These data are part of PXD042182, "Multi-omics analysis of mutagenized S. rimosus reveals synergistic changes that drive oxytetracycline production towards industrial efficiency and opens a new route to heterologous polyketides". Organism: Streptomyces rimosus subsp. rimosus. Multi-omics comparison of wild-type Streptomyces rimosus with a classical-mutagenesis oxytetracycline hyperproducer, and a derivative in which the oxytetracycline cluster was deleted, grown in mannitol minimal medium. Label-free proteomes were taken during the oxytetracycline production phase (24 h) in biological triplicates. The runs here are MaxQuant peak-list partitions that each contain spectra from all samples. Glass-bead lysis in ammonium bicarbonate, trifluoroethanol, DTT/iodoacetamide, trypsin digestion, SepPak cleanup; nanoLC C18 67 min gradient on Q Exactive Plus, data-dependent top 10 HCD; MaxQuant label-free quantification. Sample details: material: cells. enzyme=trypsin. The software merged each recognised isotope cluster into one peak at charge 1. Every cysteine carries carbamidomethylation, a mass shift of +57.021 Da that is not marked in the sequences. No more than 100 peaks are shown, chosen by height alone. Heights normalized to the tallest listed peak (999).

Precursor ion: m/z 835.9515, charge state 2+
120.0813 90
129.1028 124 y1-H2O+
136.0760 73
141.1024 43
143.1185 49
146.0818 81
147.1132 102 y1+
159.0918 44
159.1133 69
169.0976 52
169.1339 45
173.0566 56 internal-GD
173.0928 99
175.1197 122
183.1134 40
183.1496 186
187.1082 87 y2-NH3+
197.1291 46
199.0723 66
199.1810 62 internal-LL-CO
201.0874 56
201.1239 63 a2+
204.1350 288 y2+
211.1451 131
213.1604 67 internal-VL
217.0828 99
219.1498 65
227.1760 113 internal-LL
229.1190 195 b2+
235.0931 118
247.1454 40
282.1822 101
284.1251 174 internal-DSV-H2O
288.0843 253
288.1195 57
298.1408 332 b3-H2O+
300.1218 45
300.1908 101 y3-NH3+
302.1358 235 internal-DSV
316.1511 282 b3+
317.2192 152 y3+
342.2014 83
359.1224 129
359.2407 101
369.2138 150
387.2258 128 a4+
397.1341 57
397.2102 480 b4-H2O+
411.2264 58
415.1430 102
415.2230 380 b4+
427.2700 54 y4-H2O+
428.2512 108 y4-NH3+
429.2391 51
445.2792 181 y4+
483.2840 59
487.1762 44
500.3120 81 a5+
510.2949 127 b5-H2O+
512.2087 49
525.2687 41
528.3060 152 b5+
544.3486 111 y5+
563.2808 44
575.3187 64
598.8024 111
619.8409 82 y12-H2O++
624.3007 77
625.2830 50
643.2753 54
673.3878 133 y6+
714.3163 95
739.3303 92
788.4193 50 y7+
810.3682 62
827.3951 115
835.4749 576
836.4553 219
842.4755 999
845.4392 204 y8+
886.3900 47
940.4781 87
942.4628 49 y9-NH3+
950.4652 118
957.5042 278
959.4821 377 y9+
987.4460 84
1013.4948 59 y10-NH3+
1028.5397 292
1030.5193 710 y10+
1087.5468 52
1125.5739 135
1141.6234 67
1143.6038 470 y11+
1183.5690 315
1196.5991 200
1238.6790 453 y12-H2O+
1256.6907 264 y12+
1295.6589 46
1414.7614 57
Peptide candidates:
1. IDSVLLANGDEVQIGK: 99%
Precursor error: -0.1 ppm; Explained intensity: 49%; Source protein: Glycogen accumulation regulator GarA (garA, A0ABY3ZBN6); Location: 225-240; Organism: Streptomyces rimosus; Residues the ladder does not order: I1-D2